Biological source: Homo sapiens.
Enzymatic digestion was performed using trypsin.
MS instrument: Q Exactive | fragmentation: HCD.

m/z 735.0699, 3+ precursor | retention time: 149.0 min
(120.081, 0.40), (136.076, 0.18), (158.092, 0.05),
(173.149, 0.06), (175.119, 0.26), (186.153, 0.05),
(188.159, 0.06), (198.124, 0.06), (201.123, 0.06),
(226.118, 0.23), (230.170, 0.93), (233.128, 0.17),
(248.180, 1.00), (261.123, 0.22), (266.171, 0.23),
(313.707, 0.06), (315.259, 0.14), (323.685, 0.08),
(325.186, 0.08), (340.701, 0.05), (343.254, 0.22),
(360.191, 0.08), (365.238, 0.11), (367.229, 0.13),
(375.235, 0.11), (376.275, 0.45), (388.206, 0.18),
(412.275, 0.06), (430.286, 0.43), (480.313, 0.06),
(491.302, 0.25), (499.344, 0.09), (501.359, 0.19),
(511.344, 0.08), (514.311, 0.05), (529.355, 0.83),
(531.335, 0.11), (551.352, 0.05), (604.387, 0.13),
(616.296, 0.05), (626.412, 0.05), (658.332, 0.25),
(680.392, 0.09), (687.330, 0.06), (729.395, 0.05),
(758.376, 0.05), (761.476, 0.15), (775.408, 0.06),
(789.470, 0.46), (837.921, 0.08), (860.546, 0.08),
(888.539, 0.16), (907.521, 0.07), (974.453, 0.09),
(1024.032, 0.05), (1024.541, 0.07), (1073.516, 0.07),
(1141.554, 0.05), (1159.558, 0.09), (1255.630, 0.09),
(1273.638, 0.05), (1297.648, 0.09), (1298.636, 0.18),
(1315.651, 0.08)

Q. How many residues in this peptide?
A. 17 residues.

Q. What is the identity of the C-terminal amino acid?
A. Arginine, written R.

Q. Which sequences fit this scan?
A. {"(tmt)-LSVPYVPQVTDEDRLSR": "99%"}

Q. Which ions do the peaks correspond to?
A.
y_1 175.119
y_3 375.235
y_4 531.335
y_4 2+ 266.171
y_5 2+ 323.685
y_6 775.408
y_6 2+ 388.206
y_11 1315.651
y_11 2+ 658.332
y_14 2+ 837.921
b_1 343.254
b_2 430.286
b_3 529.355
b_4 626.412
b_5 789.470
b_6 888.539
y_1-NH3 158.092
y_4-NH3 514.311
y_6-NH3 758.376
y_8-NH3 974.453
y_9-NH3 1073.516
y_11-H2O 1297.648
y_11-NH3 1298.636
b_2-H2O 412.275
b_3-H2O 511.344
a_1 315.259
a_3 501.359
a_5 761.476
a_6 860.546
precursor-NH3 3+ 729.395
int(PQ-CO) 198.124
int(VT) 201.123
int(PQ) 226.118
int(PY-CO) 233.128
int(PY) 261.123
int(VPQ) 325.186
int(VPY) 360.191
imm. Y 136.076
tag ion 230.170

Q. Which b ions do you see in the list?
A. b1, b2, b3, b4, b5 and b6.

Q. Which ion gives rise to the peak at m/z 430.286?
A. m/z: 430.286 | Ion: b_2 | Description: the first 2 residues (LS), charge 1+

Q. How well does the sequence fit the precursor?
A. The deviation from the calculated m/z of 735.0689 is +1.4 ppm.